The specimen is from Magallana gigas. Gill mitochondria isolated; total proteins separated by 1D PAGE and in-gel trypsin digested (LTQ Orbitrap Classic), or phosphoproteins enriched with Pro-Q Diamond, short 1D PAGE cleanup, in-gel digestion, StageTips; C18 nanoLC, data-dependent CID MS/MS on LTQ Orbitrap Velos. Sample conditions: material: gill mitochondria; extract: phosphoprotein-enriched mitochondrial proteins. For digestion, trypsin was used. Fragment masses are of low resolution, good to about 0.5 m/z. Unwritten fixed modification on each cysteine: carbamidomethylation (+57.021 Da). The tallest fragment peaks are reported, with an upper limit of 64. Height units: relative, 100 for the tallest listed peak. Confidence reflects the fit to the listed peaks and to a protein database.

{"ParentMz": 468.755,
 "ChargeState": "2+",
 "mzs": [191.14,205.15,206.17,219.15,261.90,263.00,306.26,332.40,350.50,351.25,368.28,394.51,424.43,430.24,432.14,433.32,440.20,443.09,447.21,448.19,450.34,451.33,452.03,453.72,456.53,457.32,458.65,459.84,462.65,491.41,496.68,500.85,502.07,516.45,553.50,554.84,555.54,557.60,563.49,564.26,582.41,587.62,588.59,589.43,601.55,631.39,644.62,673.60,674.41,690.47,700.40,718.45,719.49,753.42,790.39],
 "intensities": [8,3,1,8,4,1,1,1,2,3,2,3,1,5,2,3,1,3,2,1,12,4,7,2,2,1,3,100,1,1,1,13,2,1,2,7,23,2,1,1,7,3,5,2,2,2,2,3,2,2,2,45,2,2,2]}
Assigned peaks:
m/z 631.39: y5
m/z 718.45: y6
m/z 433.32: y7++
m/z 219.15: b2
m/z 790.39: b7
m/z 191.14: a2
m/z 459.84: p-H2O++
m/z 719.49: y6 M+1
Peptide: AFSEELLK (almost certain)
Monoisotopic mass: 935.4964 Da; Cleavages seen: 4 of 7; Residues whose order the peaks leave open: E4-L7